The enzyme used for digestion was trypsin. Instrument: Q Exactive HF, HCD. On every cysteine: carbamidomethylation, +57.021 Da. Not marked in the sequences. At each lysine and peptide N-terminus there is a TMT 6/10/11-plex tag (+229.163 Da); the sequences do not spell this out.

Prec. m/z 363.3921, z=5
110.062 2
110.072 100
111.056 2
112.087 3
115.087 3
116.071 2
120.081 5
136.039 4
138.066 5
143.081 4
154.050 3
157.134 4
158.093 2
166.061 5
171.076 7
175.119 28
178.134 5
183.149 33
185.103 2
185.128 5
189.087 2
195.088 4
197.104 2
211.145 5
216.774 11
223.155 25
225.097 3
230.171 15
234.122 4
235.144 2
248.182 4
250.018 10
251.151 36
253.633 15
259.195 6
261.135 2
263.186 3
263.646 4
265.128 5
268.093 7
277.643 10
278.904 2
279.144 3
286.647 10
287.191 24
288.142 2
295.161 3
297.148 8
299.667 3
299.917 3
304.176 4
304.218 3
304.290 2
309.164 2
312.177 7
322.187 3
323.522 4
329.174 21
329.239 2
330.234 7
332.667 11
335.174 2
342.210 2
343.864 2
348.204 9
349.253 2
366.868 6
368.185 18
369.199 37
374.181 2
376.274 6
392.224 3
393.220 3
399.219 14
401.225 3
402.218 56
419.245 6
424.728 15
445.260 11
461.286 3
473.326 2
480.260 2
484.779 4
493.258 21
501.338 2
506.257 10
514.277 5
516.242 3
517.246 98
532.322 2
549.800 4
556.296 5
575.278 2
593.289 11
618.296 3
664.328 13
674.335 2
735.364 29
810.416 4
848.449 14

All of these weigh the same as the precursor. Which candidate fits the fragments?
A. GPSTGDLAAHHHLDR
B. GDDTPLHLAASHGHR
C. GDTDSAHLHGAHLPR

B. Counting the matched b and y ions gives 2 for A, 23 for B and 5 for C.

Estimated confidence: firm
Ion assignments: 110.072 -> imm(H), 112.087 -> imm(R-NH3), 115.087 -> internal-AA-CO, 143.081 -> internal-AA, 157.134 -> internal-LA-CO, 158.093 -> y1-NH3, 175.119 -> y1, 183.149 -> internal-PL-CO, 185.103 -> y3^2, 185.128 -> internal-LA, 195.088 -> internal-HG, 197.104 -> internal-SH-CO, 211.145 -> internal-PL, 223.155 -> internal-LH-CO, 225.097 -> internal-SH, 230.171 -> whole tag, 251.151 -> internal-LH, 253.633 -> y4^2, 259.195 -> a1, 287.191 -> b1, 288.142 -> y5-H2O^2, 297.148 -> y5^2, 312.177 -> y2, 322.187 -> internal-HLA, 329.174 -> y9^3, 332.667 -> y6^2, 348.204 -> internal-PLH, 366.868 -> y10^3, 368.185 -> y7^2, 369.199 -> y3, 399.219 -> y11^3, 402.218 -> b2, 424.728 -> y8^2, 461.286 -> internal-PLHL, 493.258 -> y9^2, 506.257 -> y4, 517.246 -> b3, 532.322 -> internal-PLHLA, 549.800 -> y10^2, 575.278 -> y5-H2O, 593.289 -> y5, 618.296 -> b4, 664.328 -> y6, 735.364 -> y7, 810.416 -> b6-H2O, 848.449 -> y8